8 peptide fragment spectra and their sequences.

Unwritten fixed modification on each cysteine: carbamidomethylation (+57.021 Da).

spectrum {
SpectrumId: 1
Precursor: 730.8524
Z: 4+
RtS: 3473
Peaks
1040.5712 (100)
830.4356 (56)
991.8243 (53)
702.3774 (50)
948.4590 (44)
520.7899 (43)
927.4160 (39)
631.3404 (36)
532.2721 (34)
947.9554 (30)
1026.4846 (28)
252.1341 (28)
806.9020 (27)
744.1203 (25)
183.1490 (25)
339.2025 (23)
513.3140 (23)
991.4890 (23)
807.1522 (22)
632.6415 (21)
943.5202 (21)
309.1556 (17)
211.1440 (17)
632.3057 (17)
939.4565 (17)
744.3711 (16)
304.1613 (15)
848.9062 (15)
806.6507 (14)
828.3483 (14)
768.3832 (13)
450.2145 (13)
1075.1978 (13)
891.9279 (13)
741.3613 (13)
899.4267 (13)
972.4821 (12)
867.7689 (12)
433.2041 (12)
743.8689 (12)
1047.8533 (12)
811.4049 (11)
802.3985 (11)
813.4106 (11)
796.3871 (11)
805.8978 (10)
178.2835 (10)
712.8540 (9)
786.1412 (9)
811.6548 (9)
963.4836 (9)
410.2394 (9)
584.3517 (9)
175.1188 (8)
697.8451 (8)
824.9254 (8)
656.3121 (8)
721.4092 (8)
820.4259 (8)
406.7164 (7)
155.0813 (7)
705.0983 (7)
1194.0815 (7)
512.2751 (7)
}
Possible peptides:
* MCLAHSAGVVPTSQSLADMQDHAPAIGR (90%)
PTMs: only the fixed ones; Organism: Homo sapiens
Peak identities: 175.1188 = y1, 513.3140 = y5, 584.3517 = y6, 721.4092 = y7, 697.8451 = y13^2+, 741.3613 = y14^2+, 848.9062 = y16^2+, 899.4267 = y17^2+, 947.9554 = y18^2+, 632.3057 = y18^3+, 828.3483 = b8, 927.4160 = b9, 1026.4846 = b10, 656.3121 = b13^2+, 796.3871 = y15-18^2+, 339.2025 = PAIG internal, 632.6415 = y18^3+ isotope, 948.4590 = y18^2+ isotope

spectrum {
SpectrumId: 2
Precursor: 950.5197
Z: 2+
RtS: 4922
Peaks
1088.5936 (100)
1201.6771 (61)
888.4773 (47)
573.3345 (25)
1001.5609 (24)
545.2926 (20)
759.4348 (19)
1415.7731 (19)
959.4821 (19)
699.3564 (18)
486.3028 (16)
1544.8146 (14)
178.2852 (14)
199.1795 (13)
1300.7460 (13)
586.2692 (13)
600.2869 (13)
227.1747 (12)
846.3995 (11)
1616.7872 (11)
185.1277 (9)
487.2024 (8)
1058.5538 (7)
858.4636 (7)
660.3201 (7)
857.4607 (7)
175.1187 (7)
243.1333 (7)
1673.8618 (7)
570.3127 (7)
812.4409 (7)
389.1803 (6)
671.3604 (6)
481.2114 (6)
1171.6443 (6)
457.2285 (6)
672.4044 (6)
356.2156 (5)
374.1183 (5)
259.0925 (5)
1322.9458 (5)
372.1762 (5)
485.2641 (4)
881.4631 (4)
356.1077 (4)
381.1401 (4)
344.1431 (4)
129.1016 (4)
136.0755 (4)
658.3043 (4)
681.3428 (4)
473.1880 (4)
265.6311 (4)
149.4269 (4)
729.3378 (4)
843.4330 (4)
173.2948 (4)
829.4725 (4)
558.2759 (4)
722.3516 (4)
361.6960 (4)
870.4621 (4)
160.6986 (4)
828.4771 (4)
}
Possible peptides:
* LLEEDVISIESVSPTLR (99%)
PTMs: none; Organism: Homo sapiens
Peak identities: 175.1187 = y1, 486.3028 = y4, 573.3345 = y5, 672.4044 = y6, 759.4348 = y7, 888.4773 = y8, 1001.5609 = y9, 1088.5936 = y10, 1201.6771 = y11, 1300.7460 = y12, 1415.7731 = y13, 1544.8146 = y14, 1673.8618 = y15, 227.1747 = b2, 356.2156 = b3, 485.2641 = b4, 600.2869 = b5, 699.3564 = b6, 812.4409 = b7, 870.4621 = y8-18, 681.3428 = b6-18, 881.4631 = b8-18, 199.1795 = a2, 671.3604 = a6, 243.1333 = LE internal, 259.0925 = EE internal, 344.1431 = EDV internal, 356.1077 = EED-18 internal, 372.1762 = LEE internal, 374.1183 = EED internal, 457.2285 = EDVI internal, 473.1880 = EEDV internal, 487.2024 = LEED internal

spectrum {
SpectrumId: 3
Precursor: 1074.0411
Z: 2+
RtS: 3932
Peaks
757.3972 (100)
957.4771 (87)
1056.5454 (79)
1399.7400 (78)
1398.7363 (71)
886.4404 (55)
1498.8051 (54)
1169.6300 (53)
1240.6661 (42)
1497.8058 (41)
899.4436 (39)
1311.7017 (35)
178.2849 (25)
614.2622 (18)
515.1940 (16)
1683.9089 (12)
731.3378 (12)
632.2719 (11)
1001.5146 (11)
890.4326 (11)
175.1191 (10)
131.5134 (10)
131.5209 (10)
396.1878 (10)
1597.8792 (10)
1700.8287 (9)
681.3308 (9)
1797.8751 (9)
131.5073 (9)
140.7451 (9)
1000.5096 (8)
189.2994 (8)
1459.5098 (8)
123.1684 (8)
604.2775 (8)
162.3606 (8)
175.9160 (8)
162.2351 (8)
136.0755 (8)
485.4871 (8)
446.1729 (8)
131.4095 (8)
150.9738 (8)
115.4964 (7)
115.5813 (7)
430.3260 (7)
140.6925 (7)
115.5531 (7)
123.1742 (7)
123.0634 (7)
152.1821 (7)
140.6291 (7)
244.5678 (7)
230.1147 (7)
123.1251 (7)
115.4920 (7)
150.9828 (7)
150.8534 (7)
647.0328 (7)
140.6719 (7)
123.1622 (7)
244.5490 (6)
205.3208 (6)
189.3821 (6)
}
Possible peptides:
* STGSMSVVSAALVAEPVQNGSR (99%)
PTMs: none; Organism: Homo sapiens
Peak identities: 175.1191 = y1, 757.3972 = y7, 886.4404 = y8, 957.4771 = y9, 1056.5454 = y10, 1169.6300 = y11, 1240.6661 = y12, 1311.7017 = y13, 1398.7363 = y14, 1497.8058 = y15, 1683.9089 = y17, 446.1729 = b5-18, 632.2719 = b7-18, 731.3378 = b8-18, 230.1147 = SAA internal, 1399.7400 = y14 isotope, 1498.8051 = y15 isotope

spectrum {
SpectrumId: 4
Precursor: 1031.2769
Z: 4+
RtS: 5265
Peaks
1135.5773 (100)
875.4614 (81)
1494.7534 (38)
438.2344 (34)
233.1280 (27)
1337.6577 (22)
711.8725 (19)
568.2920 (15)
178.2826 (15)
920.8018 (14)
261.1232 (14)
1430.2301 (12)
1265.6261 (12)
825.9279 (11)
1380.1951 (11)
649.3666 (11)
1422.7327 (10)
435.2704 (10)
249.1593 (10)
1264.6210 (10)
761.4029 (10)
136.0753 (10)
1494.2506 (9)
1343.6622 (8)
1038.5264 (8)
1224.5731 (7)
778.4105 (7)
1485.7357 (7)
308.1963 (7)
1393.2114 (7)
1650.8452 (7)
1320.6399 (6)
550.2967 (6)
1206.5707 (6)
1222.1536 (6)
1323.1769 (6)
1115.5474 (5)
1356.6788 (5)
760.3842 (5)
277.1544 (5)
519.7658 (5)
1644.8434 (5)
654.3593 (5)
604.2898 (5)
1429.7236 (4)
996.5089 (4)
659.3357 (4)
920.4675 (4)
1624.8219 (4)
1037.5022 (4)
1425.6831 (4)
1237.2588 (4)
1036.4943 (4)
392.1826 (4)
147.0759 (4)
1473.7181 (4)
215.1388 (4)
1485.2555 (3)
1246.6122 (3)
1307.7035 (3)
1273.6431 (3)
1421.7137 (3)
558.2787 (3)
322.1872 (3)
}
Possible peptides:
* YLDSVTNKDSTLPPIPHLHSLLSDDVEPYPEVDIFR (90%)
PTMs: none; Organism: Homo sapiens
Peak identities: 322.1872 = y2, 435.2704 = y3, 550.2967 = y4, 649.3666 = y5, 778.4105 = y6, 875.4614 = y7, 438.2344 = y7^2+, 1038.5264 = y8, 519.7658 = y8^2+, 1135.5773 = y9, 568.2920 = y9^2+, 1264.6210 = y10, 1393.2114 = y24^2+, 277.1544 = b2, 392.1826 = b3, 1036.4943 = b9, 1224.5731 = b11, 1337.6577 = b12, 1644.8434 = b15, 1380.1951 = b25^2+, 920.4675 = b25^3+, 1429.7236 = b26^2+, 1494.2506 = b27^2+, 1246.6122 = y10-18, 1206.5707 = b11-18, 1320.6399 = b12-17, 1485.2555 = b27-18^2+, 1485.7357 = b27-17^2+, 249.1593 = a2, 215.1388 = TL internal, 233.1280 = PY-28 internal, 261.1232 = PY internal, 308.1963 = LPP internal, 136.0753 = Y immonium, 1037.5022 = b9 isotope, 1265.6261 = y10 isotope, 1430.2301 = b26^2+ isotope

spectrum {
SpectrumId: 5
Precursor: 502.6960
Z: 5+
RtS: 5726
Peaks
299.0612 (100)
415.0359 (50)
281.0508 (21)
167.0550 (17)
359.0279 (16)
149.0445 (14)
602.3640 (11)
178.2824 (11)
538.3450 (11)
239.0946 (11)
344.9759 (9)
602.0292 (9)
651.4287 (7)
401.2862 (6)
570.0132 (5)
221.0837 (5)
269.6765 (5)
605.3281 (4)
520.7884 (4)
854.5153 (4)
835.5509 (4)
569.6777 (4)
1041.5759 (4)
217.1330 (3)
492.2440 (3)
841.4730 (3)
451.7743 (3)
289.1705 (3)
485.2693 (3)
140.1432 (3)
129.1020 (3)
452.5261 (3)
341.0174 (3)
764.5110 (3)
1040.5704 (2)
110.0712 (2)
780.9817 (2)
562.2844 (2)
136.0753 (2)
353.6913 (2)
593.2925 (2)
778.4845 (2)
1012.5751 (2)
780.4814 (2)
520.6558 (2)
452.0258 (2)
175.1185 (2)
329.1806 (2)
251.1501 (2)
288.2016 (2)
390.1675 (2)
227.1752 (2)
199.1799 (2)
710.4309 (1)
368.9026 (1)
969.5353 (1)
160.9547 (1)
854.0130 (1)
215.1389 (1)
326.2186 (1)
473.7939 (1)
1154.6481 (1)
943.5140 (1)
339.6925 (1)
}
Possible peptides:
* AKEYITPFIRPVMQALLHIIR (99%)
PTMs: none; Organism: Homo sapiens
Peak identities: 175.1185 = y1, 288.2016 = y2, 401.2862 = y3, 538.3450 = y4, 269.6765 = y4^2+, 651.4287 = y5, 326.2186 = y5^2+, 764.5110 = y6, 835.5509 = y7, 780.4814 = y13^2+, 520.6558 = y13^3+, 854.0130 = y14^2+, 569.6777 = y14^3+, 602.0292 = y15^3+, 329.1806 = b3, 492.2440 = b4, 605.3281 = b5, 353.6913 = b6^2+, 473.7939 = y8-17^2+, 110.0712 = H immonium, 136.0753 = Y immonium, 570.0132 = y14^3+ isotope, 602.3640 = y15^3+ isotope, 780.9817 = y13^2+ isotope

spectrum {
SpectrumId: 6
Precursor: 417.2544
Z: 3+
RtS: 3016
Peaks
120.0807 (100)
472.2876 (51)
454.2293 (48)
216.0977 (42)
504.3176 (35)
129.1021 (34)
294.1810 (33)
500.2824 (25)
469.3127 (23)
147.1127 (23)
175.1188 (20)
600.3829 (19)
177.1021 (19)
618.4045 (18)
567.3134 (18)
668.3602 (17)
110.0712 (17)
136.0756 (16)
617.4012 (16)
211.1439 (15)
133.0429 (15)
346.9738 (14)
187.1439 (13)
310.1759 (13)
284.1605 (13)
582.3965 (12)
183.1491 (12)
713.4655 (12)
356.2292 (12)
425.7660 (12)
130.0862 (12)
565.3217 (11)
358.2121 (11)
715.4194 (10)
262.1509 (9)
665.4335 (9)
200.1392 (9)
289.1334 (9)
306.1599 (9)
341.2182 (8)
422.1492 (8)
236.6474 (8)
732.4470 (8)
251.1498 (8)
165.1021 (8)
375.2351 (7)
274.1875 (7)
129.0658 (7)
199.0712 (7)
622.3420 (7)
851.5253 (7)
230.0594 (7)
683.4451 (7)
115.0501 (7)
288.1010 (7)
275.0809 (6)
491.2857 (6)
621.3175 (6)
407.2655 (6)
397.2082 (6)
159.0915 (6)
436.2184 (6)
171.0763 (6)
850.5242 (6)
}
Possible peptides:
* KNILLTIGSYK (99%)
PTMs: none; Organism: Homo sapiens
Peak identities: 147.1127 = y1, 310.1759 = y2, 397.2082 = y3, 454.2293 = y4, 567.3134 = y5, 284.1605 = y5^2+, 668.3602 = y6, 356.2292 = b3, 469.3127 = b4, 582.3965 = b5, 683.4451 = b6, 129.1021 = y1-18, 130.0862 = y1-17, 436.2184 = y4-18, 665.4335 = b6-18, 341.2182 = NIL internal, 136.0756 = Y immonium

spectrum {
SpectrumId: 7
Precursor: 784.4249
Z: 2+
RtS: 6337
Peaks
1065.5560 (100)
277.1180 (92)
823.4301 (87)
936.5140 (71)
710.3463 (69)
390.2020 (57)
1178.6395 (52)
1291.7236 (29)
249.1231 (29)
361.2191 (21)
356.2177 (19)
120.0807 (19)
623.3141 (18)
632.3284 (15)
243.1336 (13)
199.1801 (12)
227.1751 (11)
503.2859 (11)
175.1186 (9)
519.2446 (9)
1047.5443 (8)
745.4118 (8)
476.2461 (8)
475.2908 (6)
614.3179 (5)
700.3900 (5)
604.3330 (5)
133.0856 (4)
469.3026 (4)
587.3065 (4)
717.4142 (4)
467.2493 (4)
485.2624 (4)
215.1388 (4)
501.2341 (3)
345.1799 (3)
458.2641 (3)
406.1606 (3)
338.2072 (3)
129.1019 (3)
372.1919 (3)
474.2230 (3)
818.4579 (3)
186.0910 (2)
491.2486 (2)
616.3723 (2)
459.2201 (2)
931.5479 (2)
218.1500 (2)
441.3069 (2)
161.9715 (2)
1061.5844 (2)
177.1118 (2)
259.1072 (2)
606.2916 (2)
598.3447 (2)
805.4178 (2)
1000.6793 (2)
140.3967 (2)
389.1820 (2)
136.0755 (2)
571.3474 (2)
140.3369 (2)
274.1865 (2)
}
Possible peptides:
* FELLEILSFDSVR (99%)
PTMs: none; Organism: Homo sapiens
Peak identities: 175.1186 = y1, 274.1865 = y2, 361.2191 = y3, 476.2461 = y4, 623.3141 = y5, 710.3463 = y6, 823.4301 = y7, 936.5140 = y8, 1065.5560 = y9, 1178.6395 = y10, 1291.7236 = y11, 277.1180 = b2, 390.2020 = b3, 503.2859 = b4, 632.3284 = b5, 745.4118 = b6, 459.2201 = y4-17, 606.2916 = y5-17, 805.4178 = y7-18, 1047.5443 = y9-18, 259.1072 = b2-18, 372.1919 = b3-18, 614.3179 = b5-18, 249.1231 = a2, 475.2908 = a4, 604.3330 = a5, 717.4142 = a6, 199.1801 = LL-28 internal, 215.1388 = EL-28 internal, 227.1751 = LL internal, 243.1336 = EL internal, 338.2072 = ELL-18 internal, 356.2177 = ELL internal, 469.3026 = LLEI internal, 485.2624 = ELLE internal, 120.0807 = F immonium

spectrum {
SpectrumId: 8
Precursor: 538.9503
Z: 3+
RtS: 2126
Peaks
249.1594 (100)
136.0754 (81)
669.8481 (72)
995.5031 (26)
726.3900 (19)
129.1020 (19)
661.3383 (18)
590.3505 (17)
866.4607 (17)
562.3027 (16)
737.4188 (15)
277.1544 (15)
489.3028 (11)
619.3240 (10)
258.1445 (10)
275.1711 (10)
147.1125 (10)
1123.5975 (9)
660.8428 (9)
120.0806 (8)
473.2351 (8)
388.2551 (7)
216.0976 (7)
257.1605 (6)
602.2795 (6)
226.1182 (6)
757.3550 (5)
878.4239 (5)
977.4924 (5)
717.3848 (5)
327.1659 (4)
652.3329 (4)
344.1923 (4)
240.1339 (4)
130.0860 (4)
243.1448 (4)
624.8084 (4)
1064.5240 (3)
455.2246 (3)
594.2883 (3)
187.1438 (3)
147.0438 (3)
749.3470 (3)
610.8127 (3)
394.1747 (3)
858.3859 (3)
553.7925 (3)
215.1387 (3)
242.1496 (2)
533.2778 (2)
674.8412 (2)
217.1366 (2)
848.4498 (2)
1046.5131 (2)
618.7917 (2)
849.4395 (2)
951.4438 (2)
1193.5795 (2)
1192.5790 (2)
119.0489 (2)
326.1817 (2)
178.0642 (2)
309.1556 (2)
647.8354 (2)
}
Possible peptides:
* YITNKEEFTTLQK (99%)
PTMs: none
Peak identities: 147.1125 = y1, 275.1711 = y2, 388.2551 = y3, 489.3028 = y4, 590.3505 = y5, 737.4188 = y6, 866.4607 = y7, 995.5031 = y8, 1123.5975 = y9, 562.3027 = y9^2+, 619.3240 = y10^2+, 669.8481 = y11^2+, 726.3900 = y12^2+, 277.1544 = b2, 878.4239 = b7, 129.1020 = y1-18, 130.0860 = y1-17, 257.1605 = y2-18, 258.1445 = y2-17, 848.4498 = y7-18, 849.4395 = y7-17, 977.4924 = y8-18, 553.7925 = y9-17^2+, 610.8127 = y10-17^2+, 660.8428 = y11-18^2+, 661.3383 = y11-17^2+, 717.3848 = y12-18^2+, 249.1594 = a2, 533.2778 = p-17^3+, 187.1438 = IT-28 internal, 215.1387 = IT internal, 216.0976 = TN internal, 242.1496 = LQ internal, 243.1448 = NK internal, 326.1817 = TNK-18 internal, 344.1923 = TNK internal, 473.2351 = TNKE internal, 120.0806 = F immonium, 136.0754 = Y immonium

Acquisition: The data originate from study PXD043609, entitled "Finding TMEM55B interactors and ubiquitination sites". Sample source (organism): Homo sapiens. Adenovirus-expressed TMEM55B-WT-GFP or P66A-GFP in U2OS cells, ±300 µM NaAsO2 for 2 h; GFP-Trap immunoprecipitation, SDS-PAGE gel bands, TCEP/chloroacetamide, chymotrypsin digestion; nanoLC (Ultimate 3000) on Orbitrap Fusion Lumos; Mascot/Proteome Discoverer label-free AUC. Sample details: strain: U2OS; material: cells; genotype: overexpression of TMEM55B-GFP; extract: GFP immunoprecipitation, gel bands. Fragment spectra were generated by HCD and measured on Orbitrap Fusion Lumos.